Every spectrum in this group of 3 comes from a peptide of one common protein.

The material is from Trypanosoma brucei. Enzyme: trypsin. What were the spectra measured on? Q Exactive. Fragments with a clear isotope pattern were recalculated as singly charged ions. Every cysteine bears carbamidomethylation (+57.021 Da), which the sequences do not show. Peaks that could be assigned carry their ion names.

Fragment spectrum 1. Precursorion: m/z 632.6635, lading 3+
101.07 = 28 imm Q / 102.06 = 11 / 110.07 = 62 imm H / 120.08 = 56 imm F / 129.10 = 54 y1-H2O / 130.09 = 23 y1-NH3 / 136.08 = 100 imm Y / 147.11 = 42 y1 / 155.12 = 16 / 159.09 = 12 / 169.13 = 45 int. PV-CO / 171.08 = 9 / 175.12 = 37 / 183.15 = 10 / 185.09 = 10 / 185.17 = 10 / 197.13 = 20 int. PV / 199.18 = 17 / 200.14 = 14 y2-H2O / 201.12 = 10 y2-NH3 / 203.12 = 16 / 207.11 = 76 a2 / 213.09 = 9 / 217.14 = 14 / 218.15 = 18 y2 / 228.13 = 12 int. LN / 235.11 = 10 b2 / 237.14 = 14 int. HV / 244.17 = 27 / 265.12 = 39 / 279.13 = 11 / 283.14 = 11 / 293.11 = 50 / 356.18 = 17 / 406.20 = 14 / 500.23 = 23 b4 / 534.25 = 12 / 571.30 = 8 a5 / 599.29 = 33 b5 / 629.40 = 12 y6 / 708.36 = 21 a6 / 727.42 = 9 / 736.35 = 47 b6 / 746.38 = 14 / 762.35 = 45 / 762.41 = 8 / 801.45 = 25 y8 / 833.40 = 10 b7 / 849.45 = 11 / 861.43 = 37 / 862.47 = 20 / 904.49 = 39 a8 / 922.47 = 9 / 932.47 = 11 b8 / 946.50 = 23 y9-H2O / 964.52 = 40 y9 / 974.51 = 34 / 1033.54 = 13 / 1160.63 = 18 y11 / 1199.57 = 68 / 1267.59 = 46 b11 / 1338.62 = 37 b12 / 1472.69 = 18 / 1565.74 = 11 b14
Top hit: SFQHVHPVYGDALNIAK (prob. 99%)

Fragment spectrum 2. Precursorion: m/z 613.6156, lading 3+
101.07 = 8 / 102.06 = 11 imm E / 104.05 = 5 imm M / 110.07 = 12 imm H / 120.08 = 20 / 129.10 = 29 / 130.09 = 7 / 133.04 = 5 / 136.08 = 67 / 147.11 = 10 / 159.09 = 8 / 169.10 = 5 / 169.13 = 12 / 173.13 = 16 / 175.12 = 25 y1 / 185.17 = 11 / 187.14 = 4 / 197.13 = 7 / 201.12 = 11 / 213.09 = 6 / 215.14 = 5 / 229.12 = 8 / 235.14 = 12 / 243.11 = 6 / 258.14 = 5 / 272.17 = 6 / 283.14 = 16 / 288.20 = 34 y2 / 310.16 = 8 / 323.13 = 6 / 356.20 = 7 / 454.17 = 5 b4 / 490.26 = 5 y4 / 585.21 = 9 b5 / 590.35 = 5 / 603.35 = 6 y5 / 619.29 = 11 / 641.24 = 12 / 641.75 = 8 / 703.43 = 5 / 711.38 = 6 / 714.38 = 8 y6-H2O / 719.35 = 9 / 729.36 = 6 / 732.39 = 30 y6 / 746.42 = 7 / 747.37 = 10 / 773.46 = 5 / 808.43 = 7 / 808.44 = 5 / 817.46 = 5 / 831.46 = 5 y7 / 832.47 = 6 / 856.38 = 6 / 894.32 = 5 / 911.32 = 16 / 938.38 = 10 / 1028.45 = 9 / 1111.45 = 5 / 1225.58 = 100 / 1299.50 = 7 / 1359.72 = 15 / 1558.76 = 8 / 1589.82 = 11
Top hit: SNHDMPDNPVELSDIR (prob. 99%)

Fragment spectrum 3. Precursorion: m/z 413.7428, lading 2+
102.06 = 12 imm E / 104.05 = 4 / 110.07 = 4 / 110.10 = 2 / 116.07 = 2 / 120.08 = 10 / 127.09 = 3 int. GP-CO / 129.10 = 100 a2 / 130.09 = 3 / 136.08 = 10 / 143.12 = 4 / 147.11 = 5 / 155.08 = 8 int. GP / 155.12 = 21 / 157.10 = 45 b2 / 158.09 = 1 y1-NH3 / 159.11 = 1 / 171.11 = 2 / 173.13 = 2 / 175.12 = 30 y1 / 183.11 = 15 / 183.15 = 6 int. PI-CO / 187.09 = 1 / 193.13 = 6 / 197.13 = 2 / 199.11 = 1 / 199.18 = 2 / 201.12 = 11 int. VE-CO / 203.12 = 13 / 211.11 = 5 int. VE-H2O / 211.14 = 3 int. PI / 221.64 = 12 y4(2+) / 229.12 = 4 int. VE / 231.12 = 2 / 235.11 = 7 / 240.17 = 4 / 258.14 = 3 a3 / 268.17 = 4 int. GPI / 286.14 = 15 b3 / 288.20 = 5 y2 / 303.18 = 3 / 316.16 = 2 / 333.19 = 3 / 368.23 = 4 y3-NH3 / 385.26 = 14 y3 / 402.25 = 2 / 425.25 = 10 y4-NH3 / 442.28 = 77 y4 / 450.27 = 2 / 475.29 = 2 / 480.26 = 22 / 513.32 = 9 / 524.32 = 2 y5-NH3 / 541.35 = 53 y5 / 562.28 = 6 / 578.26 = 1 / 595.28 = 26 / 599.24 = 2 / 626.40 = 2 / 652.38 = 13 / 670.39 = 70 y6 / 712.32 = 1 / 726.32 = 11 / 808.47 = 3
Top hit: GVEVGPIR (prob. 99%)

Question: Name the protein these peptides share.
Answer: Uncharacterized protein (Tb07.27M11.720, Q57WQ8).